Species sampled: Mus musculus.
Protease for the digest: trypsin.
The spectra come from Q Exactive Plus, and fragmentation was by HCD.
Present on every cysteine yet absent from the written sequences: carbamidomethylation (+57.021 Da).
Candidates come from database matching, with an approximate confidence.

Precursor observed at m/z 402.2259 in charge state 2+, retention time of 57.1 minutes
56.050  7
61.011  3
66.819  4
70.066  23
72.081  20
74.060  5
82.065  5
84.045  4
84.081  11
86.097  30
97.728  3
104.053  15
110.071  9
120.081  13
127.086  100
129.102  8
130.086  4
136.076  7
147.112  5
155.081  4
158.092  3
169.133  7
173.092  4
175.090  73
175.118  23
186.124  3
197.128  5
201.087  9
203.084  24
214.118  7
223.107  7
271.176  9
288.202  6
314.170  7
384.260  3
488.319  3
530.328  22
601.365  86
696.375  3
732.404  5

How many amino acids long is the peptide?
The peptide is 7 residues long.

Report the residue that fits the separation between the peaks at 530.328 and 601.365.
Here the gap is 71.037, a match for alanine (A) with its residue mass of 71.037.

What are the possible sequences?
AMAEILR [0.99]

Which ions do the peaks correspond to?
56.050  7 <?>
61.011  3 <?>
66.819  4 <?>
70.066  23 <?>
72.081  20 <?>
74.060  5 <?>
82.065  5 <?>
84.045  4 <immonium E-H2O>
84.081  11 <?>
86.097  30 <immonium L/I>
97.728  3 <?>
104.053  15 <immonium M>
110.071  9 <?>
120.081  13 <?>
127.086  100 <?>
129.102  8 <?>
130.086  4 <?>
136.076  7 <?>
147.112  5 <?>
155.081  4 <?>
158.092  3 <y(1)-NH3>
169.133  7 <?>
173.092  4 <AE-CO internal>
175.090  73 <a(2)>
175.118  23 <y(1)>
186.124  3 <?>
197.128  5 <?>
201.087  9 <AE internal>
203.084  24 <b(2)>
214.118  7 <?>
223.107  7 <?>
271.176  9 <y(2)-NH3>
288.202  6 <y(2)>
314.170  7 <AEI internal>
384.260  3 <y(3)-NH3>
488.319  3 <?>
530.328  22 <y(4)>
601.365  86 <y(5)>
696.375  3 <?>
732.404  5 <y(6)>

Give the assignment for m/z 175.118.
The peak at m/z 175.118 is the ion y(1), which here means the last residue (R), charge 1+.

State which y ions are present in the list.
y1, y2, y4, y5 and y6.